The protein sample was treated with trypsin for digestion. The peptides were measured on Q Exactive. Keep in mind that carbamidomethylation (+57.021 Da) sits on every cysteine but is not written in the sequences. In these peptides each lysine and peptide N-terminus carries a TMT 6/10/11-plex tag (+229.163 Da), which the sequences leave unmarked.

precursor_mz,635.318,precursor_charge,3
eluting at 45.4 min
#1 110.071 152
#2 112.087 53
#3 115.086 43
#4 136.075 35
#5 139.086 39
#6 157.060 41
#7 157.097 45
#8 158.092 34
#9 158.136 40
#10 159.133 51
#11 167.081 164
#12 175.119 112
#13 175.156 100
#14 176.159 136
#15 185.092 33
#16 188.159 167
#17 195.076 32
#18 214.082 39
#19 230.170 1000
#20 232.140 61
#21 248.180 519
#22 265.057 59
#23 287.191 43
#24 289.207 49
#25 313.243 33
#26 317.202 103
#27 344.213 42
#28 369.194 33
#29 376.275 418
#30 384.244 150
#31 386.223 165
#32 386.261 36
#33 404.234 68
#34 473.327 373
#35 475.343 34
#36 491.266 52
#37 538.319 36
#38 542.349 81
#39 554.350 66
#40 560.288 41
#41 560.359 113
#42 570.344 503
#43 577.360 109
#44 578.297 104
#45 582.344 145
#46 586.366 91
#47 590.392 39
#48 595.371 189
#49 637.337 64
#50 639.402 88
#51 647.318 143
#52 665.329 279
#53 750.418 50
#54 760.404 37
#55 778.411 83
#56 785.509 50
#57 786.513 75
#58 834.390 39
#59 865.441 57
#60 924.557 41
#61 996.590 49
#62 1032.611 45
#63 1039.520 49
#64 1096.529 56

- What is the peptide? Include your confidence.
  SSSSSLSSSGAPS[+79.9663]PK (90%)

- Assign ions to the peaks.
  whole tag 230.170, y1 376.275, y2 473.327, b5 665.329, b2-18 386.223, b5-18 647.318, b4 578.297, b1 317.202, y4-98 639.402, b6 778.411, y3-98 542.349, b2 404.234, a5 637.337, b7 865.441, b10 1096.529, b3 491.266, a6 750.418, a1 289.207, b4-18 560.288, b6-18 760.404, y4^2 369.194

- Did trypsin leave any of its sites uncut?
  Missed sites: 0.

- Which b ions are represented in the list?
  b1, b2, b3, b4, b5, b6, b7 and b10.

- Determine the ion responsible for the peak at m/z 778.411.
  It is b6 at m/z 778.411: the first 6 residues (SSSSSL), charge 1+.

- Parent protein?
  Bromodomain and WD repeat-containing protein 3 (BRWD3, Q6RI45), residues 1454 to 1468.